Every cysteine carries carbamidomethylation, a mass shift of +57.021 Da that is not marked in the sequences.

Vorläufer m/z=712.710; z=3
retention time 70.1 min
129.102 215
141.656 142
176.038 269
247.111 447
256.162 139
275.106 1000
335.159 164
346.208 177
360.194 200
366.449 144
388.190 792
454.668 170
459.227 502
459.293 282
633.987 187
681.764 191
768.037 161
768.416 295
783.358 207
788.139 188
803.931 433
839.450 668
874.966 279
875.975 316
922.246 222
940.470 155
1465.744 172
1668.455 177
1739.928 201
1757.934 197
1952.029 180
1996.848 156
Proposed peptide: [+27.9949]-M[+15.9949]VLAAAGGVEHQQLLDLAQK - 40%
Annotated peaks: b2 (275.106); b3 (388.190); y16(2+) (839.450); b4 (459.227); a2 (247.111); y15(2+) (803.931); y14(2+) (768.416); y4 (459.293); y17(2+) (874.966); b1 (176.038); y1-18 (129.102); a3 (360.194); y3 (346.208)

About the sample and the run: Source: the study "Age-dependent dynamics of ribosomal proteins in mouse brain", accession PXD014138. Material from Mus musculus was analysed. The sample: strain: CD-1 IGS. Protease used: trypsin. Source instrument: Orbitrap Fusion.